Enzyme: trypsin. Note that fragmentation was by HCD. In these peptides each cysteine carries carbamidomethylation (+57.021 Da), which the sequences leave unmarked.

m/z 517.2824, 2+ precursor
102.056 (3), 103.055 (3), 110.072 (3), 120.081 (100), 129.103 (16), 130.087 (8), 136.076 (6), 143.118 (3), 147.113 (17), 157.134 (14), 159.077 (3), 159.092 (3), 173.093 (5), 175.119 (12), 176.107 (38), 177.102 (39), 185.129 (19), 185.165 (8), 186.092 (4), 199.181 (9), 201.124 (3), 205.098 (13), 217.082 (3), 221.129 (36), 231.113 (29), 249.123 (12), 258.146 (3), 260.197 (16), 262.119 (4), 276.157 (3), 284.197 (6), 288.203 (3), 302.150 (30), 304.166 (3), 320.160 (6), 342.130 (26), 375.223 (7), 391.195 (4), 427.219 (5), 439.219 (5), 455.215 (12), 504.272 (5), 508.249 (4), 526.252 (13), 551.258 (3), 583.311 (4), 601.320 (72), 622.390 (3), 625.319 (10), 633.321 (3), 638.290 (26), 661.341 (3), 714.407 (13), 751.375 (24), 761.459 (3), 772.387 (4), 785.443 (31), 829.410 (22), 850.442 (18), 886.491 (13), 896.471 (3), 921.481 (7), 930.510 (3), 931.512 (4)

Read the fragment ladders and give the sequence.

The precursor is at m/z 517.2824, its charge is 2+, and its neutral mass is 1032.550 Da.

The y series goes from the C-terminus, and its starting value is water plus a proton (19.018):
y1 147.113: +128.095 = K
y2 260.197: +113.084 = L/I
y3 375.223: +115.026 = D
y4 504.272: +129.049 = E
y5 601.320: +97.048 = P
y6 714.407: +113.087 = L/I
y7 785.443: +71.036 = A
y8 886.491: +101.048 = T
From the last y ion to the intact peptide (MH+): 147.07 = F

Starting from a proton (1.007), the b series reads from the N-terminus:
b2 249.123: +248.116 = a gap (could be F + T, in either order)
b3 320.160: +71.037 = A

This spectrum was matched to FTALPEDLK, which has a computed mass of 1032.549 Da. These steps cannot tell L from I.

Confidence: firm
Peak assignments: 102.056 (imm E), 120.081 (imm F), 129.103 (y1-H2O), 130.087 (y1-NH3), 147.113 (y1), 157.134 (int AL-CO), 173.093 (int TA), 185.129 (int AL), 221.129 (a2), 231.113 (b2-H2O), 249.123 (b2), 260.197 (y2), 302.150 (b3-H2O), 320.160 (b3), 342.130 (int PED), 375.223 (y3), 455.215 (int LPED), 504.272 (y4), 583.311 (y5-H2O), 601.320 (y5), 714.407 (y6), 785.443 (y7), 886.491 (y8)
Probable co-eluting peptide: GFGFVSYEK/2 at m/z 517.25, with 205.098 (b2), 262.119 (b3), 276.157 (y2), 439.219 (y3), 526.252 (y4), 625.319 (y5), 772.387 (y6), 829.410 (y7)